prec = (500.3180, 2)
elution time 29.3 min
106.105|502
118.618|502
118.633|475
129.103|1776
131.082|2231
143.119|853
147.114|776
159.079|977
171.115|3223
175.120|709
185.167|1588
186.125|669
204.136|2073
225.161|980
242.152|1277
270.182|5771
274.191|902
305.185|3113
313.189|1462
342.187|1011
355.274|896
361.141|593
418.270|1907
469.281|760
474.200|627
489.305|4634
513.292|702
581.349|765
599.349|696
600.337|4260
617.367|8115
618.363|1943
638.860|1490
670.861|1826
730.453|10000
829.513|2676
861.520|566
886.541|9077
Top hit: LGVIQALTGK
Assignment confidence: 0.99
Modifications: none | Calculated mass: 998.6124 Da | Precursor error: +9.0 ppm | Backbone bonds with an ion: 9 of 9 | Measured neutral mass: 998.621 Da | Order not shown by the fragments: none
Assignments:
- 147.114: y1
- 204.136: y2
- 305.185: y3
- 418.270: y4
- 489.305: y5
- 617.367: y6
- 730.453: y7
- 829.513: y8
- 886.541: y9
- 171.115: b2
- 270.182: b3
- 129.103: y1-H2O
- 186.125: y2-H2O
- 599.349: y6-H2O
- 600.337: y6-NH3
- 143.119: a2
- 131.082: int TG-CO
- 159.079: int TG
- 242.152: int IQ
- 313.189: int IQA

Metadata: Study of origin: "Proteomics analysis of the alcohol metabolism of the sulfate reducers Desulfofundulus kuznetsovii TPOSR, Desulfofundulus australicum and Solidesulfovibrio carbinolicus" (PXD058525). Recorded for this sample: material: cells; genotype: wild type; treatment: electron donor: ethanol; dose: 20 mM; medium: sulfate basal medium with cobalt and vitamin B12; time: mid-exponential phase. For digestion, trypsin was used. Setup: Orbitrap Exploris 480, HCD.